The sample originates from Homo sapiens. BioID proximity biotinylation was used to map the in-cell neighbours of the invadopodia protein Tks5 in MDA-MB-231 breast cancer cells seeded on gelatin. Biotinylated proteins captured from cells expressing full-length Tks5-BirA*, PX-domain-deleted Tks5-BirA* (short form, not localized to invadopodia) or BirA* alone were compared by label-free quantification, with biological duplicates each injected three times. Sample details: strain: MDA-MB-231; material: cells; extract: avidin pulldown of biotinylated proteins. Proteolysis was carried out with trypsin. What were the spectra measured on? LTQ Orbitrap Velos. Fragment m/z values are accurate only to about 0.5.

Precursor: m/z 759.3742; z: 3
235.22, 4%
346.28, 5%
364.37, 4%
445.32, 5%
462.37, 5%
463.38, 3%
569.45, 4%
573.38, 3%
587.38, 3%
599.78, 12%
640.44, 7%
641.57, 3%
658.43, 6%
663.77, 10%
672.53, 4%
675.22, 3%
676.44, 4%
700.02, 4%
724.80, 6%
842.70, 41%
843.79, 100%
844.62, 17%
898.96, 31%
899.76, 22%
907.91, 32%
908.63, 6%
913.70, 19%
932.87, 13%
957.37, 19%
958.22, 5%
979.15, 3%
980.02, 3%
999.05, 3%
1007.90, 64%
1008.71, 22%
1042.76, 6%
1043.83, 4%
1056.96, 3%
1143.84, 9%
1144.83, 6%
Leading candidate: YVTVQPYTSQSKDE(+57.02)IGFEK
Chance of being right: 15%
Alternatives: YVTVQPYTSQSKD(+57.02)EIGFEK (10%); YVTVQPYTSQSK(+57.02)DEIGFEK (10%)
The fragments leave the site open.
Neutral mass: 2275.101 Da
Marked peaks (best match): {"y14(2+)": 843.79, "y17(2+)": 1007.90, "b14(2+)": 842.70, "y15(2+)": 907.91, "b15(2+)": 898.96, "y16(2+)": 957.37, "b4-H2O": 445.32, "b3-H2O": 346.28, "y4-H2O": 462.37, "a2": 235.22, "b3": 364.37, "b5-H2O": 573.38}